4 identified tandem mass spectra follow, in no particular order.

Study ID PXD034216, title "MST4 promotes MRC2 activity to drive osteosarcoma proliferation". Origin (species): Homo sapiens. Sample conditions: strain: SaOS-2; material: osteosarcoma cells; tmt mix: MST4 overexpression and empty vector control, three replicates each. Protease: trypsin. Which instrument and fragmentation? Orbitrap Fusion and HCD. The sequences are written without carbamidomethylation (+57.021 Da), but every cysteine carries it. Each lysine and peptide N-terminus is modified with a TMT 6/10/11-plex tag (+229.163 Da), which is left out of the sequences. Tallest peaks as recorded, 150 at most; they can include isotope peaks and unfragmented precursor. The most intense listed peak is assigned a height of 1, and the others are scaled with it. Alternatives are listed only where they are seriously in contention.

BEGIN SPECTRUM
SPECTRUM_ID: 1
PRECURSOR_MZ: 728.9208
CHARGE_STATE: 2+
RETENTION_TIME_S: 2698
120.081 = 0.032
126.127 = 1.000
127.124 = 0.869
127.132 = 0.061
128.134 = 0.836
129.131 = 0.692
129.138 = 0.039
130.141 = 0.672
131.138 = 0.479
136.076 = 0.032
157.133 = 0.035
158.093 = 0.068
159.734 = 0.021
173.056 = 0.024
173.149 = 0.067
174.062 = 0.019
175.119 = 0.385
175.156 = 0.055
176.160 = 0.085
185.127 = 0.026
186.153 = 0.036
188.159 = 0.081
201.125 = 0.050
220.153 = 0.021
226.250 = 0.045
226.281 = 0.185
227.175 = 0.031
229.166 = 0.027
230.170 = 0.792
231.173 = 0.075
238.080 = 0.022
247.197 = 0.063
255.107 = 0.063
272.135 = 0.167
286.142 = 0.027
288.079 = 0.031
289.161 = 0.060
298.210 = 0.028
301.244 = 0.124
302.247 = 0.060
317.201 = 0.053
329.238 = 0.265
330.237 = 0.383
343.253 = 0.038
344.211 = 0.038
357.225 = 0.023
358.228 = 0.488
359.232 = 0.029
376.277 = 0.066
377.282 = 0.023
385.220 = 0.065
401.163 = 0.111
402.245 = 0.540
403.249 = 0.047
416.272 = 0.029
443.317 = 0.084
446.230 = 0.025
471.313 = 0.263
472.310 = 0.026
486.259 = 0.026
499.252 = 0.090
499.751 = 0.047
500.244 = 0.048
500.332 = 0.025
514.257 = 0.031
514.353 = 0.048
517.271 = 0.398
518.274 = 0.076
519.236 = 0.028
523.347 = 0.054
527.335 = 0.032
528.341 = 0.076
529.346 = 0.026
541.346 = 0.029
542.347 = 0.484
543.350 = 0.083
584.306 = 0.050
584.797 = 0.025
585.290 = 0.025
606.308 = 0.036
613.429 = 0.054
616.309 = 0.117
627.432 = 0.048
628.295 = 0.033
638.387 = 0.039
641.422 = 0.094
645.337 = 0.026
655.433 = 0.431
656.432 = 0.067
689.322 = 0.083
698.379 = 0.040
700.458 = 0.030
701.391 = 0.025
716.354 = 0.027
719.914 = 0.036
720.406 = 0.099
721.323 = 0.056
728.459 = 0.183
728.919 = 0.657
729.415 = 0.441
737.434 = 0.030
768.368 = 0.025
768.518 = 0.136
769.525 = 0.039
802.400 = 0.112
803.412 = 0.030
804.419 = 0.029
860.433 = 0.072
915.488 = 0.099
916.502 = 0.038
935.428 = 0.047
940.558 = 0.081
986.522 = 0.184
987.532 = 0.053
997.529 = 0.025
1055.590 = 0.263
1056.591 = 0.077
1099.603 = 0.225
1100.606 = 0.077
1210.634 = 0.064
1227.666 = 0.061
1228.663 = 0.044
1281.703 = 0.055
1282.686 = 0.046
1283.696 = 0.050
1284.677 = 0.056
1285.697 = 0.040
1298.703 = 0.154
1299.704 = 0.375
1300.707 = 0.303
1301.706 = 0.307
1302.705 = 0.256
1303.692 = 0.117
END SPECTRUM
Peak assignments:
mz,ion
175.119,y1 +R
289.161,y2 +N
402.245,y3 +I
517.271,y4 +D
689.322,y6 +GD
802.400,y7 +I
915.488,y8 +I
986.522,y9 +A
1099.603,y10 +L
358.228,b1 +Q
471.313,b2 +L
542.347,b3 +A
655.433,b4 +I
768.518,b5 +I
940.558,b7 +GD
1055.590,b8 +D
158.093,y1-NH3
272.135,y2-NH3
385.220,y3-NH3
500.244,y4-NH3
330.237,a1
443.317,a2
514.353,a3
719.914,precursor-H2O 2+
720.406,precursor-NH3 2+
728.919,precursor 2+
157.133,internal-LA-CO
173.056,internal-GD
185.127,internal-LA
227.175,internal-II
288.079,internal-GDD
298.210,internal-LAI
401.163,internal-IGDD
230.170,whole tag
126.127,tag reporter
127.124,tag reporter
127.132,tag reporter
128.134,tag reporter
129.131,tag reporter
129.138,tag reporter
130.141,tag reporter
131.138,tag reporter
231.173,whole tag iso1
359.232,b1 iso1
403.249,y3 iso1
518.274,y4 iso1
543.350,b3 iso1
656.432,b4 iso1
729.415,precursor 2+ iso1
769.525,b5 iso1
987.532,y9 iso1
1056.591,b8 iso1
1100.606,y10 iso1
Best candidate: QLAIIGDDINR 0.99
Mods: only the fixed ones | Matched intensity: 71% | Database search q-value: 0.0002

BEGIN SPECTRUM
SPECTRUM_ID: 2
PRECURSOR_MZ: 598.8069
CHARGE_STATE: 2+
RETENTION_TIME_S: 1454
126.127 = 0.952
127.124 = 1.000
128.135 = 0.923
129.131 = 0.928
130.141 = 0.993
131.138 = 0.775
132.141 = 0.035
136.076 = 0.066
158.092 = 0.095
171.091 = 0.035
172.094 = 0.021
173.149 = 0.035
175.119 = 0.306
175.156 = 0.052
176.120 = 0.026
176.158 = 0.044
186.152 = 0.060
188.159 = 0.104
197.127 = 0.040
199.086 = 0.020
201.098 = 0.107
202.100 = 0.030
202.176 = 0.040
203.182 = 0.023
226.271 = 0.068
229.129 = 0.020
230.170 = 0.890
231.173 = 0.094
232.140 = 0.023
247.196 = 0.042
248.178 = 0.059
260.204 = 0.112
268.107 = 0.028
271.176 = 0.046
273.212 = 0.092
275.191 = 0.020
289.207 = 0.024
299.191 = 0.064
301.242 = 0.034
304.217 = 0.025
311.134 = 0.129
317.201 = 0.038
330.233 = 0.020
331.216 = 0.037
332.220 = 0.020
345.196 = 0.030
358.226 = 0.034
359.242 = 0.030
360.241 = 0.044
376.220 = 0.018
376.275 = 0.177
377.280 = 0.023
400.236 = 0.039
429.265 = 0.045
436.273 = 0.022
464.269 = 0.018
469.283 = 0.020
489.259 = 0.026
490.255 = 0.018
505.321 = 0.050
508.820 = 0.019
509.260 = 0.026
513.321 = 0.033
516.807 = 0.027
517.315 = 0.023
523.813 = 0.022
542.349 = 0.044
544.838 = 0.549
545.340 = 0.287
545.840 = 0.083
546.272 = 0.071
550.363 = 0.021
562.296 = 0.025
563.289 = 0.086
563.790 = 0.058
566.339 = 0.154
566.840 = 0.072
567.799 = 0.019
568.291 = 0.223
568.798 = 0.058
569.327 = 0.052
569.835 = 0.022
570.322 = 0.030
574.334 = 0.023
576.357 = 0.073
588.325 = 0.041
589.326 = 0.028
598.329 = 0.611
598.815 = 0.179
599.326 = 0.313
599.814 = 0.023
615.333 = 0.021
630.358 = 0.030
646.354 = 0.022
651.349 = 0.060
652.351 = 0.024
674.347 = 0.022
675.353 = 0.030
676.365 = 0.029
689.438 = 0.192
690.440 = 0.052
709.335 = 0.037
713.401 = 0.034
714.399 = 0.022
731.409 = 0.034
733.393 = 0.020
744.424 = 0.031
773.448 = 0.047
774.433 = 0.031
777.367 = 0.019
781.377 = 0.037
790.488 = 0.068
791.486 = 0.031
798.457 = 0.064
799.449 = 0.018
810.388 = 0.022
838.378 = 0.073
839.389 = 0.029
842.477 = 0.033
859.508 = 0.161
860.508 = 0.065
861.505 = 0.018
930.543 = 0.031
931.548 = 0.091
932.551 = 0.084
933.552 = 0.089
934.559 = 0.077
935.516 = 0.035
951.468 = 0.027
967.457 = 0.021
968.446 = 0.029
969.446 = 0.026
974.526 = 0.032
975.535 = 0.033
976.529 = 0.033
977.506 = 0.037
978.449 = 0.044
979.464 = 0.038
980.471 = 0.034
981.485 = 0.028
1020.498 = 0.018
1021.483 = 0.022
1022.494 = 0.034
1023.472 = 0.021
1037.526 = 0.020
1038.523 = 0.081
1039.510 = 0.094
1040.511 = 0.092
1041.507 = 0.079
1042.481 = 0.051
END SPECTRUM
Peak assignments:
mz,ion
175.119,y1 +R
359.242,y3 +LA
651.349,y5 +YE
546.272,b4
709.335,b5 +Y
838.378,b6 +E
951.468,b7 +L
1022.494,b8 +A
158.092,y1-NH3
229.129,y2-NH3
810.388,a6
136.076,Y immonium
230.170,whole tag
126.127,tag reporter
127.124,tag reporter
128.135,tag reporter
129.131,tag reporter
130.141,tag reporter
131.138,tag reporter
132.141,tag reporter iso1
176.120,y1 iso1
231.173,whole tag iso1
652.351,y5 iso1
839.389,b6 iso1
Best candidate: GGSDYELAR 0.90
Mods: only the fixed ones | Matched intensity: 50% | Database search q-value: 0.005

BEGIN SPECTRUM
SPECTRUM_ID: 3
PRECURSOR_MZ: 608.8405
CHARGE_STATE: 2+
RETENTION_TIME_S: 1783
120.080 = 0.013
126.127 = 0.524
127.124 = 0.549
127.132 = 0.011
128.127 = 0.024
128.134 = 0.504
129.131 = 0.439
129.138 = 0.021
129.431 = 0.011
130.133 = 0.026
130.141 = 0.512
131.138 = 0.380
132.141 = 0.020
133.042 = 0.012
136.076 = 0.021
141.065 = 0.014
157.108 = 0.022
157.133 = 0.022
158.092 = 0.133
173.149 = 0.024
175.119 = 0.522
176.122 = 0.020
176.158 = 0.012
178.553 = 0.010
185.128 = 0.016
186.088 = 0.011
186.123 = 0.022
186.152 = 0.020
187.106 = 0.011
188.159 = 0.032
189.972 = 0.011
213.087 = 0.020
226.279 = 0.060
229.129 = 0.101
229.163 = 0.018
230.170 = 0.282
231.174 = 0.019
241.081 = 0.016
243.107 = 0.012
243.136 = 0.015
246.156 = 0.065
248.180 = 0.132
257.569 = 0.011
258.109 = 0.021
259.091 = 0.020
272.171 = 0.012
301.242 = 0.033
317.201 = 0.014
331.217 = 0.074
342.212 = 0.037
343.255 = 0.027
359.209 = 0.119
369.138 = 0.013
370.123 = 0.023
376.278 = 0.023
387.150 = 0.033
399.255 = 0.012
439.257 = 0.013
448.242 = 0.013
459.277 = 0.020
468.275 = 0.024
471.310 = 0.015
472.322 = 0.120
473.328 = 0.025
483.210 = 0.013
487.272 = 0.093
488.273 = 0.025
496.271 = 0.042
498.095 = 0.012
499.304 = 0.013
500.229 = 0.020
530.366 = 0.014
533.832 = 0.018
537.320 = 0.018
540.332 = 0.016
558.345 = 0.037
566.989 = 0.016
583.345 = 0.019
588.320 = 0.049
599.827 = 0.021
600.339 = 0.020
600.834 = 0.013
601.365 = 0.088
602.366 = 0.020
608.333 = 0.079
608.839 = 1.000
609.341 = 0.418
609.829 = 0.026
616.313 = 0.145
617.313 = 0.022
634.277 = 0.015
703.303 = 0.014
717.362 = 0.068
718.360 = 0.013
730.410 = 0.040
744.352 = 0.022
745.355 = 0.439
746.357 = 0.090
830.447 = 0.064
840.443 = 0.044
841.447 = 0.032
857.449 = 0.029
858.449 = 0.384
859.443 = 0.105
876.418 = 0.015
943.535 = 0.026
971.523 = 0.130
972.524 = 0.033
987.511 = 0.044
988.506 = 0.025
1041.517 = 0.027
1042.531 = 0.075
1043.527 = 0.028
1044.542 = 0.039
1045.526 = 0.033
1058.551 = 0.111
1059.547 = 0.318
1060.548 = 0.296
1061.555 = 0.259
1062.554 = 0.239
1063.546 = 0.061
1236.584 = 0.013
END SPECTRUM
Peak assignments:
mz,ion
175.119,y1 +R
246.156,y2 +A
472.322,y4 +LL
601.365,y5 +E
730.410,y6 +E
359.209,b1 +E
487.272,b2 +Q
616.313,b3 +E
745.355,b4 +E
971.523,b6 +LL
157.108,y1-H2O
158.092,y1-NH3
229.129,y2-NH3
342.212,y3-NH3
331.217,a1
459.277,a2
588.320,a3
717.362,a4
943.535,a6
608.839,precursor 2+
157.133,internal-LA-CO
185.128,internal-LA
241.081,internal-EE-H2O
243.136,internal-EL
258.109,internal-QE
259.091,internal-EE
369.138,internal-QEE-H2O
387.150,internal-QEE
230.170,whole tag
126.127,tag reporter
127.124,tag reporter
127.132,tag reporter
128.127,tag reporter
128.134,tag reporter
129.131,tag reporter
129.138,tag reporter
130.133,tag reporter
130.141,tag reporter
131.138,tag reporter
132.141,tag reporter iso1
176.122,y1 iso1
231.174,whole tag iso1
473.328,y4 iso1
488.273,b2 iso1
602.366,y5 iso1
609.341,precursor 2+ iso1
617.313,b3 iso1
718.360,a4 iso1
746.357,b4 iso1
972.524,b6 iso1
Best candidate: EQEELLAR 0.99
Mods: only the fixed ones | Matched intensity: 69% | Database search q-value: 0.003

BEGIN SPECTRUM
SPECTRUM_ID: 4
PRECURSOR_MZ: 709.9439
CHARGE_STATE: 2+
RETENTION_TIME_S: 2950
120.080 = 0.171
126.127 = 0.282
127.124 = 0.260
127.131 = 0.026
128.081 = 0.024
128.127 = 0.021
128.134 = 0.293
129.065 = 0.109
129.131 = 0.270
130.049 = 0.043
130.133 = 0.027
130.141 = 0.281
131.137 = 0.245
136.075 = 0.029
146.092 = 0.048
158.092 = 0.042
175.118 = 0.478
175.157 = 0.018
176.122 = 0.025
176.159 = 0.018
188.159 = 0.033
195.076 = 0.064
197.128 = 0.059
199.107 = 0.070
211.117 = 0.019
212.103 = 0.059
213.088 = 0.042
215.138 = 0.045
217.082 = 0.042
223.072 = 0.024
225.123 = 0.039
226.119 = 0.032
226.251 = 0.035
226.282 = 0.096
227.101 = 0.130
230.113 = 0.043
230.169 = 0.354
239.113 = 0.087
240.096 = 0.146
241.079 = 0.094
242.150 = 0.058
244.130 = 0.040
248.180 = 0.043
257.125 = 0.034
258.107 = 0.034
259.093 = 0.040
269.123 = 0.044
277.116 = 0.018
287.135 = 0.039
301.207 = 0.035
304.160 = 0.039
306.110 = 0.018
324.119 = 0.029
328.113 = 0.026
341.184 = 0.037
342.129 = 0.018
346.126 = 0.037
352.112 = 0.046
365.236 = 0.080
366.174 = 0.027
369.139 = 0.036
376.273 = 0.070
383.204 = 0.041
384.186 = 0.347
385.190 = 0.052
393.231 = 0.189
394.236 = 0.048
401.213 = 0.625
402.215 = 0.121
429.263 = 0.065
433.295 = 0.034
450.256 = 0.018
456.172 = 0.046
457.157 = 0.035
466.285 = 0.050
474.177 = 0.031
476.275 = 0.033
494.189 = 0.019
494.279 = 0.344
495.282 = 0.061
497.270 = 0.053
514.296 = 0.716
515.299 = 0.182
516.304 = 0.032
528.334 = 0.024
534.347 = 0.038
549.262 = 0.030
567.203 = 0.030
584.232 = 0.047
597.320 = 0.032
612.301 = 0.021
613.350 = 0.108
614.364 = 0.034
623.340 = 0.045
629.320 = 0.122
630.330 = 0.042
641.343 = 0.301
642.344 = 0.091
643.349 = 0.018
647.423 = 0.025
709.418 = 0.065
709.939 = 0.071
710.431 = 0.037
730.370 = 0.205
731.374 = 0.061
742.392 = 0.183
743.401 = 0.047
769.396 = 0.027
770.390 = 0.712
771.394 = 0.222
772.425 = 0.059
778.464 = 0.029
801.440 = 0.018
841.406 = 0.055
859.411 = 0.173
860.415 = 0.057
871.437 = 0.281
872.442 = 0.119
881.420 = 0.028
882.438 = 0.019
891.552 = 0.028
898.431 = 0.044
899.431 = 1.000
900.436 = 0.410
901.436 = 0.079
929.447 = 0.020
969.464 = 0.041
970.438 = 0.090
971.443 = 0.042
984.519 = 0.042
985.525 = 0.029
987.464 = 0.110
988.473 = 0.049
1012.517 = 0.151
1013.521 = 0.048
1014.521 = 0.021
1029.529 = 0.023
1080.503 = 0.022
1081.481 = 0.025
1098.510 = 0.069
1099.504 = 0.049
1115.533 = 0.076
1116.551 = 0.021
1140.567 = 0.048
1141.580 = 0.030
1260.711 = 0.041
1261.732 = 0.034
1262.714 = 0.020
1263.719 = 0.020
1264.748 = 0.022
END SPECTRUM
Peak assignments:
mz,ion
376.273,y1 +K
433.295,y2 +G
534.347,y3 +T
647.423,y4 +L
778.464,y5 +M
891.552,y6 +L
301.207,b1 +A
429.263,b2 +Q
528.334,b3 +V
709.939,precursor 2+
230.169,whole tag
126.127,tag reporter
127.124,tag reporter
127.131,tag reporter
128.127,tag reporter
128.134,tag reporter
129.131,tag reporter
130.133,tag reporter
130.141,tag reporter
131.137,tag reporter
Best candidate: AQVLMLTGK 0.90
Mods: only the fixed ones | Matched intensity: 17% | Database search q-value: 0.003